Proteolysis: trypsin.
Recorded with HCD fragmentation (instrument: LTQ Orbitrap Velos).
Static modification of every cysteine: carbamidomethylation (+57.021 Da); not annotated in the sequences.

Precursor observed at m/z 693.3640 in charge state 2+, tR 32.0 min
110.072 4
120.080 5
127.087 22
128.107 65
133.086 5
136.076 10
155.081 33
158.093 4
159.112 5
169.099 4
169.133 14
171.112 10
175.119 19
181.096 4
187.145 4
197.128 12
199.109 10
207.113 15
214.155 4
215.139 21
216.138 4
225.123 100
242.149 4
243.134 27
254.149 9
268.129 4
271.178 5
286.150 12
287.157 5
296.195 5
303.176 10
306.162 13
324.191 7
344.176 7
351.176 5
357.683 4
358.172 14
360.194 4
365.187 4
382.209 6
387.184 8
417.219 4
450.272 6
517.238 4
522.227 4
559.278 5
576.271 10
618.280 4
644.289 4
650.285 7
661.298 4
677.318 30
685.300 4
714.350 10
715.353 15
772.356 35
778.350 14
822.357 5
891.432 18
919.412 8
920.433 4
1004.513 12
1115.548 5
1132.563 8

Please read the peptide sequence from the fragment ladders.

The precursor ion (m/z 693.3640, charge 2+) has a neutral mass of 1384.713 Da.

The y ions, taken from the C-terminus, build up from water plus a proton (19.018):
y1 175.119: +156.101 = R
y2 306.162: +131.043 = M
y4 522.227: +216.065 = a gap consistent with D + T, or E + S
y5 650.285: +128.058 = Q
y6 778.350: +128.065 = Q
y7 891.432: +113.082 = L/I
y8 1004.513: +113.081 = L/I
y9 1132.563: +128.050 = Q
Last y ion to MH+: 253.16 = a gap consistent with P + R

b ions in order from the N-terminus, measured from a proton (1.007):
b2 155.081: +154.074 = a gap consistent with G + P
b3 254.149: +99.068 = V
b4 382.209: +128.060 = Q

What the steps support is (154.074 Da)VQLLQQ(216.065 Da)MR; they leave the rest open. Leu and Ile weigh the same, so both are written L.

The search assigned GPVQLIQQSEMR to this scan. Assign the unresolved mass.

154.074: GP, 154.074 by calculation
216.065: SE, 216.075 by calculation
The whole peptide comes to 1384.713 Da, against 1384.713 measured.

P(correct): 99%
Peak assignments: 127.087 [a2] | 155.081 [b2] | 158.093 [y1-17] | 175.119 [y1] | 254.149 [b3] | 306.162 [y2] | 365.187 [b4-17] | 382.209 [b4] | 522.227 [y4] | 650.285 [y5] | 778.350 [y6] | 891.432 [y7] | 1004.513 [y8] | 1115.548 [y9-17] | 1132.563 [y9]